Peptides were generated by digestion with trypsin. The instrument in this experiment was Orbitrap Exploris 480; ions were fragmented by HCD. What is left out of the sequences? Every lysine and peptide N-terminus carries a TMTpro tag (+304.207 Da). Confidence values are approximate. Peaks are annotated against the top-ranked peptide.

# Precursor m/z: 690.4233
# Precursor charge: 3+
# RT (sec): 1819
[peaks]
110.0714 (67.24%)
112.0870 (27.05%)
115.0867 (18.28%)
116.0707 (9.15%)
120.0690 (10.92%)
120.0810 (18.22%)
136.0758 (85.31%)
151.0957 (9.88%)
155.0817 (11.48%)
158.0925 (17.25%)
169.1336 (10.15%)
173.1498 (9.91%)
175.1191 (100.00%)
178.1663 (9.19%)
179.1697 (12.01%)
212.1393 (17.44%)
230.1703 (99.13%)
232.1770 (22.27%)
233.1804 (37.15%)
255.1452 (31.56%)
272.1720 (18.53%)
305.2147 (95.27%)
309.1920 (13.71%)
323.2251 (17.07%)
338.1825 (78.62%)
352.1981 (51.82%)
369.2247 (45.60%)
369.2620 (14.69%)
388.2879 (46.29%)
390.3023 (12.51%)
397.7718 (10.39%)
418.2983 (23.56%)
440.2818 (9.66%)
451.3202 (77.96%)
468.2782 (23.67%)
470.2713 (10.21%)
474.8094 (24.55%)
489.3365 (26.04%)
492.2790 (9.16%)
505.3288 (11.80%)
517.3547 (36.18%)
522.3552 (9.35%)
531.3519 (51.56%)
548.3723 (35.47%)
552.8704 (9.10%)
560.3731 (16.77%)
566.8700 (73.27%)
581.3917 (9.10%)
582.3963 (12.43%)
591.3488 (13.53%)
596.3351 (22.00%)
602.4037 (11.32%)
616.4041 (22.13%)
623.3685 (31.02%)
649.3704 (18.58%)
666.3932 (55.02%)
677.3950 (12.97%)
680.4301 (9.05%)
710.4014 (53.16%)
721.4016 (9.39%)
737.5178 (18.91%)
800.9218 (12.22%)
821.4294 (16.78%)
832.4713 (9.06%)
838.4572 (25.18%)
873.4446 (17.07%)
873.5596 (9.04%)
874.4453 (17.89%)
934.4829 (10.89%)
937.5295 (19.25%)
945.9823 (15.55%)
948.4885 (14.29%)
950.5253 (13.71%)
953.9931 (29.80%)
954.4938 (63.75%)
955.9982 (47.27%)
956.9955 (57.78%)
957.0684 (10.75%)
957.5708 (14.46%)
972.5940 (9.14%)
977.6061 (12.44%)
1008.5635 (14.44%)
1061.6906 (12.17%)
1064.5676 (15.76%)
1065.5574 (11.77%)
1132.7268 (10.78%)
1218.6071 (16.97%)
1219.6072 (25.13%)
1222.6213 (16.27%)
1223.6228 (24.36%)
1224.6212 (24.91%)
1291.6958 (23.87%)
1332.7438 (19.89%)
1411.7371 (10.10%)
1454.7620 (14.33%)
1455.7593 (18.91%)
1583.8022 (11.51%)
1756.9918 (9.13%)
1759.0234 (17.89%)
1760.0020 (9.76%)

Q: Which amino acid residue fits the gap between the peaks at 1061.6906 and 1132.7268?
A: gap=71.0362; residue=alanine (A); residue mass=71.0371

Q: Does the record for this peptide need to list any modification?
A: No.

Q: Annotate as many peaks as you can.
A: y1 (451.3202), y3 (623.3685), y4 (710.4014), y5 (838.4572), y6 (937.5295), y7 (1008.5635), y11 (1332.7438), b1 (737.5178), b1^2 (369.2620), b2^2 (397.7718), b4^2 (474.8094), b5 (1061.6906), b5^2 (531.3519), b6 (1132.7268), b6^2 (566.8700), b7^2 (616.4041), b8^2 (680.4301), y5-NH3 (821.4294), cleaved tag (305.2147)

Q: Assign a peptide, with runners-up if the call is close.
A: KGPGLAVQSGDK (99%)

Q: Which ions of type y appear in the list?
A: y1, y3, y4, y5, y6, y7 and y11.